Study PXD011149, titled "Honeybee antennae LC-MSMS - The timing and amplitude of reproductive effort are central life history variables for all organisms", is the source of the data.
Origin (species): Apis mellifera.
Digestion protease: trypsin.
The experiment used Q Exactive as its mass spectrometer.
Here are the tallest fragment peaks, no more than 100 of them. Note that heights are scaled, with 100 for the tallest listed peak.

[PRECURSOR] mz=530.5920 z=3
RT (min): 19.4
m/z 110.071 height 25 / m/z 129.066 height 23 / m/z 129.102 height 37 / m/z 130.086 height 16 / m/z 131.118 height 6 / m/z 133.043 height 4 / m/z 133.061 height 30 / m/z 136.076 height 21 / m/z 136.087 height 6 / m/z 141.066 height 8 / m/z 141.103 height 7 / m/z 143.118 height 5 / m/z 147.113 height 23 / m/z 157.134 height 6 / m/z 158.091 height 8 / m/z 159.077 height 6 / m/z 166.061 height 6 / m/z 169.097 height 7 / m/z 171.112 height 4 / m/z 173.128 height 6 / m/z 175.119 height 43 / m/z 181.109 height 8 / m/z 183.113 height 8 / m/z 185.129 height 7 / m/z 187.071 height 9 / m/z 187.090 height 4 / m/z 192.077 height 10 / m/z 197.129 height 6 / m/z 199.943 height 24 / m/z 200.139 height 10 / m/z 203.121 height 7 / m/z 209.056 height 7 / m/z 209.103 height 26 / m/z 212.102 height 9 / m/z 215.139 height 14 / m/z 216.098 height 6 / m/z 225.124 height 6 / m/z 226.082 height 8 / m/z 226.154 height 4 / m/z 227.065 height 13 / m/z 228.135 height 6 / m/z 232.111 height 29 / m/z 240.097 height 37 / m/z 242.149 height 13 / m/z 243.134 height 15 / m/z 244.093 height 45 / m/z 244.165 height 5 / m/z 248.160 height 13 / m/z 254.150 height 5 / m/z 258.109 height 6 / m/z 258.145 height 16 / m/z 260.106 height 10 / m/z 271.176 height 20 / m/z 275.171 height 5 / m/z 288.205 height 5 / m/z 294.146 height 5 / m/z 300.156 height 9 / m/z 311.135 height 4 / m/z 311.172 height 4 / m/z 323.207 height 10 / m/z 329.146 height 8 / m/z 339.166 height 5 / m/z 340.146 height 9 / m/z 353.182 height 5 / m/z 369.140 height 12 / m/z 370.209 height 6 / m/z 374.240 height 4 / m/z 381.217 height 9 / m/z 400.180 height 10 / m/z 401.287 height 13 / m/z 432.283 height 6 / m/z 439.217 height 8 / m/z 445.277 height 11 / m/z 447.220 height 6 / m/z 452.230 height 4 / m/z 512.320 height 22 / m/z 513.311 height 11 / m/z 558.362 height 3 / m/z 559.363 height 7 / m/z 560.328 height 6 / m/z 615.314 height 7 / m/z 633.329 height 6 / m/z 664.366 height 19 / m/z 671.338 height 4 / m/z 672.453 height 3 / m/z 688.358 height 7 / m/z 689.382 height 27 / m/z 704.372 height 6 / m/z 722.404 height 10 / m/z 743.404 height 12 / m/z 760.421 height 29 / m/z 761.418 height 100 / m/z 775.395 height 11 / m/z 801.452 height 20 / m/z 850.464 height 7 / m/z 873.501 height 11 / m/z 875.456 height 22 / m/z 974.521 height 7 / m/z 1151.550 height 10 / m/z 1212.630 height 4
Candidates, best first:
1. AHMVDDAQNARPHK	0.90
Molecular formula: C65H104N24O21S | Matched intensity: 15% | Bond coverage: 7 of 13 | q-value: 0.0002 | Protein match: Heterogeneous nuclear ribonucleoprotein A1, A2/B1 homolog isoform X1 (552027, A0A7M7GPH2) | Position in protein: 68-81 | Measured neutral mass: 1588.754 Da
Fragment matches: [(110.07, "imm H"), (129.10, "y1-18"), (130.09, "y1-17"), (147.11, "y1"), (181.11, "a2"), (209.10, "b2"), (340.15, "b3"), (381.22, "y3"), (439.22, "b4"), (722.40, "y6"), (850.46, "y7"), (1151.55, "y10")]